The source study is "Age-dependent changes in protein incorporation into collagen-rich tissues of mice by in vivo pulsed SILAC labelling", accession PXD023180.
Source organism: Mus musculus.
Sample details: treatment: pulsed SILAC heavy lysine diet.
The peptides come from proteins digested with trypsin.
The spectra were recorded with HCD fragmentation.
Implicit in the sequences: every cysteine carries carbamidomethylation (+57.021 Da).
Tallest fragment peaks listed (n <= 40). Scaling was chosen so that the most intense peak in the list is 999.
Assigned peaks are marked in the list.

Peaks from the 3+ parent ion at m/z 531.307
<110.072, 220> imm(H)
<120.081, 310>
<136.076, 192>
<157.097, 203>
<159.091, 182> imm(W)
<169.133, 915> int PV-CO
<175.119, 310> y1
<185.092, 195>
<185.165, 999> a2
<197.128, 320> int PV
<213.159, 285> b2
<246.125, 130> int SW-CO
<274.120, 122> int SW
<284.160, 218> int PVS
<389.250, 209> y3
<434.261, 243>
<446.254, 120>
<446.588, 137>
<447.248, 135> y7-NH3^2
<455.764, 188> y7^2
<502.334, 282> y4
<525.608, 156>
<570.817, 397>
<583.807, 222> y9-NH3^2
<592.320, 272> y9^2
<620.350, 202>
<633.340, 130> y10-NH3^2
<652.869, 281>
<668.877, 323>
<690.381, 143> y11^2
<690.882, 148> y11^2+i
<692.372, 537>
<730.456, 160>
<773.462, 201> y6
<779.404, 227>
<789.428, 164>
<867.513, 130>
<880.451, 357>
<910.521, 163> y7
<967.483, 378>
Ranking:
1. VLPVSWHNR[Deamidated]ITLR [fairly high]
Mods: citrullination on R9; Monoisotopic mass: 1590.8994 Da; Intensity explained: 55%; Protein: Lactadherin (Mfge8, P21956); Protein positions: 445-457; Precursor neutral mass: 1590.899 Da